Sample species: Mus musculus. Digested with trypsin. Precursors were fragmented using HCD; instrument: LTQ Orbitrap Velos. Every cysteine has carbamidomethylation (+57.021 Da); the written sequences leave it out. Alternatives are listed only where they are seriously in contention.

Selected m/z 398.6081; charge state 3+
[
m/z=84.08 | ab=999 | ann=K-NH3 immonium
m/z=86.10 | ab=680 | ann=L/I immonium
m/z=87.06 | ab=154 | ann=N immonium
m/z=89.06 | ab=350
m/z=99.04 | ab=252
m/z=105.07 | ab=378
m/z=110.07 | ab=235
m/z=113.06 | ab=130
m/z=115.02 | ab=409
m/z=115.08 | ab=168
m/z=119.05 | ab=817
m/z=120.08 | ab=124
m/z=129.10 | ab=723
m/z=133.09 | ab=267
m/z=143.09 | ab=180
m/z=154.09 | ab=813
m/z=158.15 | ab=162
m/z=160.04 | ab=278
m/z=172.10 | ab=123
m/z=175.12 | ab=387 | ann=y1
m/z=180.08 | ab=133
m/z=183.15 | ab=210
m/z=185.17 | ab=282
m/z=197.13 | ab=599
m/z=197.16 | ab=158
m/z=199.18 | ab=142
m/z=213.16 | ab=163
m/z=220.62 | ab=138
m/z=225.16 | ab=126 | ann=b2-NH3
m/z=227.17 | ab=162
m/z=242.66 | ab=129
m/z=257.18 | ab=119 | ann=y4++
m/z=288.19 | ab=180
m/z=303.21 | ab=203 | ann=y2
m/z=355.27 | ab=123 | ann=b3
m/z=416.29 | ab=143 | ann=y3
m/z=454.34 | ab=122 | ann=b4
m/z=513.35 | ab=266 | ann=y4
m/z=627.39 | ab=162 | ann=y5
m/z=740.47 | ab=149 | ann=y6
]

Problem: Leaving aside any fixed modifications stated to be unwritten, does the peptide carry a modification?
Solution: None.

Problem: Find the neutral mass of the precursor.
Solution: (m/z − 1.00728) × 3 = 1192.802 Da.

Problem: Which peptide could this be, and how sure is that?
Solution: {"KLLVLNPIKR": "99%"}